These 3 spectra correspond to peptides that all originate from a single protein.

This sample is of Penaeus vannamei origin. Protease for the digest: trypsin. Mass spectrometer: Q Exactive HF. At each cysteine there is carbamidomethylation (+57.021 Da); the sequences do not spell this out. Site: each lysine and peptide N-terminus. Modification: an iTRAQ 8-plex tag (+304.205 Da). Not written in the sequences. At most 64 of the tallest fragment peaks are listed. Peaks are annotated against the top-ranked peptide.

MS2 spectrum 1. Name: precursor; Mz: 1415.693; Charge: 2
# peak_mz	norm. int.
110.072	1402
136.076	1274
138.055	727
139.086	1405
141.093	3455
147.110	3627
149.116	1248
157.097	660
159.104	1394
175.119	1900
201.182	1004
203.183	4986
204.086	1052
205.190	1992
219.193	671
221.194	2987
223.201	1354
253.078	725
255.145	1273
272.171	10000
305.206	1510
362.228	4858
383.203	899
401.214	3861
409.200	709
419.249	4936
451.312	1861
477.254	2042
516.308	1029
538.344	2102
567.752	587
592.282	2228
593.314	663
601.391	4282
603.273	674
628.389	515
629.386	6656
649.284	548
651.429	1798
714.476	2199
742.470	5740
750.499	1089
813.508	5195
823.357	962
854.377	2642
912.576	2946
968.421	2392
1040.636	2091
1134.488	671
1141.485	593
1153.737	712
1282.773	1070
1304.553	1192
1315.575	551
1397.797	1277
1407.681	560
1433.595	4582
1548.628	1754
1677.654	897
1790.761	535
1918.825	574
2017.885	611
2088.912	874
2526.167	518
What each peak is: 136.08 imm. Y | 175.12 y1 | 255.15 y2-NH3 | 272.17 y2 | 362.23 b1 | 383.20 y3-H2O | 401.21 y3 | 419.25 b2 | 516.31 b3 | 603.27 y5 | 629.39 b4 | 714.48 a5 | 742.47 b5 | 813.51 b6 | 823.36 y7 | 912.58 b7 | 1040.64 b8 | 1141.49 y10 | 1153.74 b9 | 1282.77 b10 | 1304.55 y11 | 1397.80 b11 | 1433.60 y12 | 1548.63 y13 | 1677.65 y14 | 1790.76 y15 | 1918.83 y16 | 2017.89 y17 | 2088.91 y18
Matches:
- GGPIIAVQIEN(deam)EYGNFGYSDEPR, near certain, 99%

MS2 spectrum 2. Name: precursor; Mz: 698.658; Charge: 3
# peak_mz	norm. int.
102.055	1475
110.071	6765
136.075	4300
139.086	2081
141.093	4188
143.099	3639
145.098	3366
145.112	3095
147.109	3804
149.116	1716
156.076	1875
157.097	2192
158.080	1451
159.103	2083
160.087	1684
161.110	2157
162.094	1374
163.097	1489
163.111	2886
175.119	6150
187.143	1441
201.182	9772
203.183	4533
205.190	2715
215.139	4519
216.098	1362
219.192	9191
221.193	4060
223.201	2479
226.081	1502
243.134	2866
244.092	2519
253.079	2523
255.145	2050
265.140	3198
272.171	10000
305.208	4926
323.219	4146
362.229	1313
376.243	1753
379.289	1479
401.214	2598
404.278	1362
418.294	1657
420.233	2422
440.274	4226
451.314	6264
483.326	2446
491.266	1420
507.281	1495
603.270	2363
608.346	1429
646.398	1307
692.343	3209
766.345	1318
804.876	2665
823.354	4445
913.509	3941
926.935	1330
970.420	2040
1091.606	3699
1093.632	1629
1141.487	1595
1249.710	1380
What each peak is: 102.06 imm. E | 136.08 imm. Y | 175.12 y1 | 255.15 y2-NH3 | 272.17 y2 | 401.21 y3 | 418.29 b1 | 603.27 y5 | 823.35 y7 | 970.42 y8 | 1141.49 y10
Matches:
- IENEYGNFGYSDEPR, near certain, 99%

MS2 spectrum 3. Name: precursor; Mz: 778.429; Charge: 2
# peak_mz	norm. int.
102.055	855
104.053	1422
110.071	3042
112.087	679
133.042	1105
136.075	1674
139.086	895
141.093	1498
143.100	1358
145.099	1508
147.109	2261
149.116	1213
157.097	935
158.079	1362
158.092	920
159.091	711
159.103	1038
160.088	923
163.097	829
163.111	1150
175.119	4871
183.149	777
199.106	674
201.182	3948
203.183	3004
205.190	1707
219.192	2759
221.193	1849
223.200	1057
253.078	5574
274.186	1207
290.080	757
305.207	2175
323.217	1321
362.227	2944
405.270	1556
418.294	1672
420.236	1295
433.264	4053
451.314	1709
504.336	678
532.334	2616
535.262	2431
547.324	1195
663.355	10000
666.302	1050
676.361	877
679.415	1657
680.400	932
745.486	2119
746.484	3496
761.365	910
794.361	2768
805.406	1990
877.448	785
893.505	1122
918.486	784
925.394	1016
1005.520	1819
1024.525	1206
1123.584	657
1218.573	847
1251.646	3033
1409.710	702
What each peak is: 112.09 imm. R-NH3 | 158.09 y1-NH3 | 175.12 y1 | 362.23 b1 | 405.27 a2 | 433.26 b2 | 504.34 a3 | 532.33 b3 | 663.36 y6 | 679.42 b4 | 761.37 y7-NH3 | 877.45 y8 | 893.51 b6 | 1024.53 y9 | 1123.58 y10
Matches:
- GAVFVN(deam)GFNLGR, near certain, 99%

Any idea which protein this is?
Beta-galactosidase (C7M84_012111, A0A3R7PF85).

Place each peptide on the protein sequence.
GGPIIAVQIENEYGNFGYSDEPR (179-201), IENEYGNFGYSDEPR (187-201), GAVFVNGFNLGR (422-433).

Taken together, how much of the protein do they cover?
35 of its 478 residues (7%).